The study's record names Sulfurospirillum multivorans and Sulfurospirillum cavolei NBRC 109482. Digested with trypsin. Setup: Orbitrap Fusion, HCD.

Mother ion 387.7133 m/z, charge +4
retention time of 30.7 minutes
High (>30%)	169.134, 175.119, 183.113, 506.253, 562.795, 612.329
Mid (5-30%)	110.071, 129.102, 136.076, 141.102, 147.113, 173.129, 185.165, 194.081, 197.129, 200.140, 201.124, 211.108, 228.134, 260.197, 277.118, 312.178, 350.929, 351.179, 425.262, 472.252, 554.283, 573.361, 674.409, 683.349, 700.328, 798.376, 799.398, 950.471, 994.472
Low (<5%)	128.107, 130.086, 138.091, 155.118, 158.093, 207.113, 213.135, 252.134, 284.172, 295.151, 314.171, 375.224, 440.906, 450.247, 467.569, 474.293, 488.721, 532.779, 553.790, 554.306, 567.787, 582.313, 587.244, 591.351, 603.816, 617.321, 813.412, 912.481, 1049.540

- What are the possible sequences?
  LNPVIGRDEEIHR (99%)

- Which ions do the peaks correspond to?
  [(562.795, "y9 2+"), (612.329, "y10 2+"), (169.134, "PV-CO internal"), (175.119, "y1"), (506.253, "y8 2+"), (197.129, "PV internal"), (211.108, "b2-NH3"), (312.178, "y2"), (228.134, "b2"), (425.262, "y3"), (200.140, "a2"), (110.071, "imm H"), (994.472, "y8-NH3"), (798.376, "y6"), (554.283, "y9-NH3 2+"), (683.349, "y5"), (554.306, "y4"), (213.135, "y3 2+"), (603.816, "y10-NH3 2+"), (158.093, "y1-NH3"), (553.790, "y9-H2O 2+"), (295.151, "y2-NH3"), (440.906, "y11 3+")]

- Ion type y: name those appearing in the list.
  y1, y2, y3, y4, y5, y6, y8, y9, y10 and y11.